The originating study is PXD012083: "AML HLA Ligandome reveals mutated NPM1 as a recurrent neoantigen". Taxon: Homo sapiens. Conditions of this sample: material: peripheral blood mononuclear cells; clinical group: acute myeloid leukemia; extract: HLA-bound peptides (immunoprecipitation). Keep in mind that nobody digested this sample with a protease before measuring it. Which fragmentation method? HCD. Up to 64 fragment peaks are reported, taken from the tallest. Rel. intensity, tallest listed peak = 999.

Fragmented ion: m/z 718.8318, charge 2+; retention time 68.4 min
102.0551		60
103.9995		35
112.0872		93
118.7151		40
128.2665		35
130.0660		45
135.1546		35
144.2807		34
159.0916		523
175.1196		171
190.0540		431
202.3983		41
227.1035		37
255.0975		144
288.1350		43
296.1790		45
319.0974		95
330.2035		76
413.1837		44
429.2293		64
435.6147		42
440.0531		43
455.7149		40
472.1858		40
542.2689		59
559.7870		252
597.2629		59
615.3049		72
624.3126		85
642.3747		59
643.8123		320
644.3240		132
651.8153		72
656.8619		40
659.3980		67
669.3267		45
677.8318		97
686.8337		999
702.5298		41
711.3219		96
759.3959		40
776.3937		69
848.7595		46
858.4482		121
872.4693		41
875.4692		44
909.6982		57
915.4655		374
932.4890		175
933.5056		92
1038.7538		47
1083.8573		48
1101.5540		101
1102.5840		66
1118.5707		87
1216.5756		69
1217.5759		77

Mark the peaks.
175.1196 -> y1; 659.3980 -> y6; 330.2035 -> y6(2+); 875.4692 -> y8; 932.4890 -> y9; 1118.5707 -> y10; 559.7870 -> y10(2+); 624.3126 -> y11(2+); 190.0540 -> b1; 319.0974 -> b2; 642.3747 -> y6-17; 858.4482 -> y8-17; 429.2293 -> y8-18(2+); 915.4655 -> y9-17; 1101.5540 -> y10-17; 615.3049 -> y11-18(2+); 255.0975 -> b2-64; 686.8337 -> precursor-64(2+); 102.0551 -> immonium E; 112.0872 -> immonium R-17; 159.0916 -> immonium W

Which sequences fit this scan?
[Acetyl]-M[Oxidation]EWGSESAAVRR
How sure: near certain
Next best: -

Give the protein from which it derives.
Endoplasmic reticulum metallopeptidase 1 (ERMP1, Q7Z2K6), residues 1 to 12.